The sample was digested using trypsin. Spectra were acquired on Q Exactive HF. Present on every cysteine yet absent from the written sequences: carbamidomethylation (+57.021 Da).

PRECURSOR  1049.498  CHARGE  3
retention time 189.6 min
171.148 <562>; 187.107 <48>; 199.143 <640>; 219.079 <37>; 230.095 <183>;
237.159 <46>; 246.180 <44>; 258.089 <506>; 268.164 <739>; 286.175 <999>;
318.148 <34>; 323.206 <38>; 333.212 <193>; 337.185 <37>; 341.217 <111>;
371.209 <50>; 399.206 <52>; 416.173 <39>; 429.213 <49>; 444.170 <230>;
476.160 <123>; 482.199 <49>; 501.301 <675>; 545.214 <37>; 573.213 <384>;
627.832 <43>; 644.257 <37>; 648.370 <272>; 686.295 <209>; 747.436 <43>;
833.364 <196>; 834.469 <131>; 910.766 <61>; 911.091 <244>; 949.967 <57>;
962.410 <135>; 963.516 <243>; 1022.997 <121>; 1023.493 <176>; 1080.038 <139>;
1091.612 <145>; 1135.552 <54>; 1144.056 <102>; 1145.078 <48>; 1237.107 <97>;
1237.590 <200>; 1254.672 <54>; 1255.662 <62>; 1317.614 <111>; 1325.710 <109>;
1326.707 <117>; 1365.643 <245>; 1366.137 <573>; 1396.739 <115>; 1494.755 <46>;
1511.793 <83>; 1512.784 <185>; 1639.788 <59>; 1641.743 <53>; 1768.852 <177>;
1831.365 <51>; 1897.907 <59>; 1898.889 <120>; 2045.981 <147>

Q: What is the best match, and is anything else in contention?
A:
1) VVSMPCWELFEEQDAAYKESVFPASVK (high, 99%)

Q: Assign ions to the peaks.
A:
b3+: 286.175
b3-H2O+: 268.164
y5+: 501.301
b2+: 199.143
y23++ iso1: 1366.137
a2+: 171.148
internal PC: 258.089
internal PCWE: 573.213
y6+: 648.370
y23++: 1365.643
y9+: 963.516
internal PCW: 444.170
internal PCWEL: 686.295
internal PCWELF: 833.364
y3+: 333.212
internal PC-CO: 230.095
y16+: 1768.852
y18++ iso1: 1023.493
y10+: 1091.612
y8+: 834.469
internal CWE: 476.160
y18++: 1022.997
y12+ iso1: 1326.707
y13+: 1396.739
y12+: 1325.710
y20++: 1144.056
y21++: 1237.107
y17+: 1897.907
y11+: 1254.672
y20-NH3++: 1135.552
b4-H2O+: 399.206
internal WEL: 429.213
internal VS: 187.107
y14-NH3+: 1494.755
y2+: 246.180
y11++: 627.832
y7+: 747.436
internal SM: 219.079
internal VSM: 318.148

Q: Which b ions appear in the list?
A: b2 and b3.